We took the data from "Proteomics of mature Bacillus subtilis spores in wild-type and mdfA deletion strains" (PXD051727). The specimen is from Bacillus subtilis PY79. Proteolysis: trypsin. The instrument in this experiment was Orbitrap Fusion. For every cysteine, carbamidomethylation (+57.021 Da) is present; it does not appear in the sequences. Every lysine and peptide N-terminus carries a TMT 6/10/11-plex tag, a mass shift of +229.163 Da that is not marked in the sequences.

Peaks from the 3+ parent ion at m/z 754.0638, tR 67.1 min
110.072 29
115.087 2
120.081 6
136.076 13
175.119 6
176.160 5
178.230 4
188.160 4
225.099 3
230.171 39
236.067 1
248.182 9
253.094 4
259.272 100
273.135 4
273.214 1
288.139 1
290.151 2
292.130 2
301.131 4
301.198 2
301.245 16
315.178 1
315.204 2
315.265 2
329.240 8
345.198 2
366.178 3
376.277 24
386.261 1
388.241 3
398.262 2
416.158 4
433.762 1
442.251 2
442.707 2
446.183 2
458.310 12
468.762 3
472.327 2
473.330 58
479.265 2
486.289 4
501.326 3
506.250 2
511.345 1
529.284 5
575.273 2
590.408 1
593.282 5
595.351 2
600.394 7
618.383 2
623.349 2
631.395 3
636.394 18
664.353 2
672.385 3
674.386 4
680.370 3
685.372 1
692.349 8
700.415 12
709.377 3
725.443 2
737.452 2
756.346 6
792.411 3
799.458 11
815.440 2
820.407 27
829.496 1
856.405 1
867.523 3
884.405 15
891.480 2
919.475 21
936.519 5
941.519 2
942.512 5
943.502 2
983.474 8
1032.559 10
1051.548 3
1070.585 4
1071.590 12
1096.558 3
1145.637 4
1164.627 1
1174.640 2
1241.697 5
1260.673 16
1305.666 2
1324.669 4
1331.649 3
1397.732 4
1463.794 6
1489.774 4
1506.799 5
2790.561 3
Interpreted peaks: 473.33 y2 | 230.17 whole tag | 110.07 H immonium | 820.41 b5-64 | 376.28 y1 | 919.48 b6-64 | 636.39 y3 | 1260.67 b9-64 | 884.41 b5 | 136.08 Y immonium | 799.46 y4 | 1032.56 b7-64 | 983.47 b6 | 692.35 b4-64 | 756.35 b4 | 529.28 b3-64 | 593.28 b3 | 936.52 y5 | 1324.67 b9 | 416.16 int(DHY) | 1397.73 b10-64 | 1145.64 b8-64 | 1096.56 b7 | 366.18 int(LDH) | 1051.55 y6 | 468.76 y5(2+) | 442.25 b2-64 | 618.38 y3-18 | 479.27 int(LLDH) | 506.25 b2 | 575.27 b3-18 | 856.41 a5 | 1164.63 y7
Hits:
  M[Oxidation]ESYQVLLDHYYPK (99%)
Modified residues: oxidation on M1 | Monoisotopic mass: 2259.1651 Da | Precursor mass error: +2.0 ppm | Share of listed intensity explained: 51% | Bonds covered: 12 of 13 | Protein match: Sulfate adenylyltransferase (sat, O34764) | Protein positions: 228-241 | Protein's organism: Bacillus subtilis | Neutral mass: 2259.170 Da